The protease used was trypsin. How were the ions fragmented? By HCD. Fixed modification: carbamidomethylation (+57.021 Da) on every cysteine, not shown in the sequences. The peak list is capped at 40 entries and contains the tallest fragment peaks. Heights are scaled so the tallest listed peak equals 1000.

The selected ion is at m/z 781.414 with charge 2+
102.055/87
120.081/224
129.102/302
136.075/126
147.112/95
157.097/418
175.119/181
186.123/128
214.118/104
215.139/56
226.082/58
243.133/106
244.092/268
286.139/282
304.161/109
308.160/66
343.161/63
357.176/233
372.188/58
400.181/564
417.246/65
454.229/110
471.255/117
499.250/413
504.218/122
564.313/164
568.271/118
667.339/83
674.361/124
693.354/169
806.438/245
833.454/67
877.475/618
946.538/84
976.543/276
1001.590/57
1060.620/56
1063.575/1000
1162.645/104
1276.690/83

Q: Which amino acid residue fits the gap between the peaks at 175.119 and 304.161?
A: Gap 129.042: glutamate (E), residue mass 129.043.

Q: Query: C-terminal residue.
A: R = arginine.

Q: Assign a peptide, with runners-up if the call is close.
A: (+43.01)-LENVSVALEFLER
Certainty: 0.99

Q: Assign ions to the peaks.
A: 102.055 is imm(E); 120.081 is imm(F); 129.102 is a(1); 157.097 is b(1); 175.119 is y(1); 186.123 is internal NV-CO; 214.118 is internal NV; 215.139 is internal LE-CO; 226.082 is internal EN-H2O; 243.133 is internal LE; 244.092 is internal EN; 286.139 is b(2); 304.161 is y(2); 343.161 is internal ENV; 372.188 is a(3); 400.181 is b(3); 417.246 is y(3); 471.255 is a(4); 499.250 is b(4); 564.313 is y(4); 568.271 is b(5)-H2O; 667.339 is b(6)-H2O; 693.354 is y(5); 806.438 is y(6); 877.475 is y(7); 976.543 is y(8); 1063.575 is y(9); 1162.645 is y(10); 1276.690 is y(11)

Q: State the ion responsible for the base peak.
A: What appears at m/z 1063.575 is y(9), namely the last 9 residues (SVALEFLER), charge 1+.

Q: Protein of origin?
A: Filamin-C (FLNC, Q14315), residues 97 to 109.